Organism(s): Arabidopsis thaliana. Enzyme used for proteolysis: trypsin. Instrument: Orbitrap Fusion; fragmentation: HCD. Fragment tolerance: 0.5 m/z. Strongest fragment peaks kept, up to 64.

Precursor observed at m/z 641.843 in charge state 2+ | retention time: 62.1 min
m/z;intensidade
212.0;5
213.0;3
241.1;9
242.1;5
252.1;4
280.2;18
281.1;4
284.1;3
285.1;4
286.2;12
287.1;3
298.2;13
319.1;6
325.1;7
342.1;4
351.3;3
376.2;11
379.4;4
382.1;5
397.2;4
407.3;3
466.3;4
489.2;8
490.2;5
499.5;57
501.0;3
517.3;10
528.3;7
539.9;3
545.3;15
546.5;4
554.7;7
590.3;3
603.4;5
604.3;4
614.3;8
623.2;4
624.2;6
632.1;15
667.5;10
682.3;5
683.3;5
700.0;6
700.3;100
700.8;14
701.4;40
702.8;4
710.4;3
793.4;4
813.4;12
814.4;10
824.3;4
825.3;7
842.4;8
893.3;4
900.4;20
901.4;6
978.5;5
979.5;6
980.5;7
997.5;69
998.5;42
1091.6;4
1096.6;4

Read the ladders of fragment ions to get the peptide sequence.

The 2+ precursor ion, m/z 641.843, has neutral mass 1281.671 Da.

Series: y; read from: C-terminus; start: water plus a proton (19.018):
y2 319.1: +300.1 = a gap (could be H + Y, or N + W, in either order)
y3 376.2: +57.1 = G
y4 489.2: +113.0 = L/I
y5 603.4: +114.2 = N
y6 700.3: +96.9 = P
y7 813.4: +113.1 = L/I
y8 900.4: +87.0 = S
y9 997.5: +97.1 = P
y10 1096.6: +99.1 = V
Delta mass, final y ion to intact peptide (MH+): 186.1 = a gap (could be W, or A + D, or E + G, or S + V, in either order)

Result: <186.1>VPSLPNLG<300.1>, incomplete where a mass is shown. Each L may be isoleucine.

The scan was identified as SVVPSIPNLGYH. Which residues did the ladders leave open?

SV accounts for the 186.1 gap (calc. 186.100).
YH accounts for the 300.1 gap (calc. 300.122).
The whole peptide comes to 1281.672 Da, against 1281.671 measured.

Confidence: 99%
Peak labels: 286.2: b3, 319.1: y2, 376.2: y3, 407.3: y7++, 489.2: y4, 499.5: y9++, 603.4: y5, 682.3: y6-H2O, 700.3: y6, 813.4: y7, 900.4: y8, 901.4: y8 isotope, 979.5: y9-H2O, 980.5: y9-NH3, 997.5: y9, 998.5: y9 isotope, 1096.6: y10